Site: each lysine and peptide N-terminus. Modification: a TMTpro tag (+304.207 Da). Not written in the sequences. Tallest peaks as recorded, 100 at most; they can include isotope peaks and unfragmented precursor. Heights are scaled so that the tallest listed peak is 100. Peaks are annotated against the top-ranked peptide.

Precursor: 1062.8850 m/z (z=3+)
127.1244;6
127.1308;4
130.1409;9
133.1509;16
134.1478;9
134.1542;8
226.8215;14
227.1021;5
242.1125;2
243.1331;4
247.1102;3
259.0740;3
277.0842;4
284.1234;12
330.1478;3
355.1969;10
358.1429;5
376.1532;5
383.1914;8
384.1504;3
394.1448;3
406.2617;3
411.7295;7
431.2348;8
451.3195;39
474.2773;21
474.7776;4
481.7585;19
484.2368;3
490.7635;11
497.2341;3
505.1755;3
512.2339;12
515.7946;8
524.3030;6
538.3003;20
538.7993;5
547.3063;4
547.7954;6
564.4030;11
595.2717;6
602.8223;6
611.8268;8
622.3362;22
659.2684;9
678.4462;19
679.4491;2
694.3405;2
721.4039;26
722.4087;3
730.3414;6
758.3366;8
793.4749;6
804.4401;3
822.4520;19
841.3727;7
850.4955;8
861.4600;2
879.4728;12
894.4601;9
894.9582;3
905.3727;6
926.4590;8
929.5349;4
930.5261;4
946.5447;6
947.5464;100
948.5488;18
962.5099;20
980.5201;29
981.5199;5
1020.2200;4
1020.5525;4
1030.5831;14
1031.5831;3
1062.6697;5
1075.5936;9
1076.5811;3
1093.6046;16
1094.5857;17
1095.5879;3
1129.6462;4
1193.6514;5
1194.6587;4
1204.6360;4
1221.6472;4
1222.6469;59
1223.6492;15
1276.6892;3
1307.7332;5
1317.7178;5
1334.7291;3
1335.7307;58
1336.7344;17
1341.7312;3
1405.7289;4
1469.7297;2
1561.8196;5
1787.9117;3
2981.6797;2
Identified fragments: 127.1244 [tag reporter], 127.1308 [tag reporter], 130.1409 [tag reporter], 133.1509 [tag reporter], 134.1478 [tag reporter], 134.1542 [tag reporter], 227.1021 [int. PE], 243.1331 [int. IE], 247.1102 [int. M[+15.9949]V], 259.0740 [int. EM[+15.9949]-H2O], 277.0842 [int. EM[+15.9949]], 284.1234 [int. PEG], 358.1429 [int. VEM[+15.9949]-H2O], 376.1532 [int. VEM[+15.9949]], 383.1914 [int. PEGV], 384.1504 [int. PGDN], 394.1448 [int. M[+15.9949]VM[+15.9949]], 406.2617 [b1], 451.3195 [y1], 474.2773 [y6++], 474.7776 [y6++ isotope], 497.2341 [int. PGDNI], 512.2339 [int. PEGVE], 515.7946 [y7-CH4SO++], 547.7954 [y7++], 564.4030 [y2], 622.3362 [b3], 659.2684 [int. PEGVEM[+15.9949]], 678.4462 [y3], 679.4491 [y3 isotope], 721.4039 [b4], 722.4087 [b4 isotope], 793.4749 [y4], 804.4401 [b5-H2O], 822.4520 [b5], 850.4955 [y5], 861.4600 [b6-H2O], 879.4728 [b6], 894.4601 [y14-CH4SO++], 894.9582 [y14-CH4SO++ isotope], 926.4590 [y14++], 929.5349 [y6-H2O], 930.5261 [y6-NH3], 947.5464 [y6], 948.5488 [y6 isotope], 962.5099 [b7-H2O], 980.5201 [b7], 981.5199 [b7 isotope], 1030.5831 [y7-CH4SO], 1031.5831 [y7-CH4SO isotope], 1075.5936 [b8-H2O], 1076.5811 [y7-H2O], 1093.6046 [b8], 1094.5857 [y7], 1095.5879 [y7 isotope], 1129.6462 [y8-CH4SO], 1193.6514 [y8], 1194.6587 [a9], 1204.6360 [b9-H2O], 1222.6469 [b9], 1223.6492 [b9 isotope], 1276.6892 [y9-CH4SO], 1307.7332 [a10], 1317.7178 [b10-H2O], 1335.7307 [b10], 1336.7344 [b10 isotope], 1405.7289 [y10-CH4SO], 1469.7297 [y10], 1561.8196 [b12], 1787.9117 [y14-CH4SO]
Candidate: TTDVTGTIELPEGVEM[+15.9949]VM[+15.9949]PGDNIK
P(correct): 99%
PTMs: oxidation on M16 and oxidation on M18; Formula: C124[13C]14H230N28[15N]4O48S2; Theoretical neutral mass: 3185.6333 Da; Bond coverage: 19 of 23; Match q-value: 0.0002

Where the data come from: The protein sample was treated with trypsin for digestion. Acquired on Orbitrap Fusion Lumos.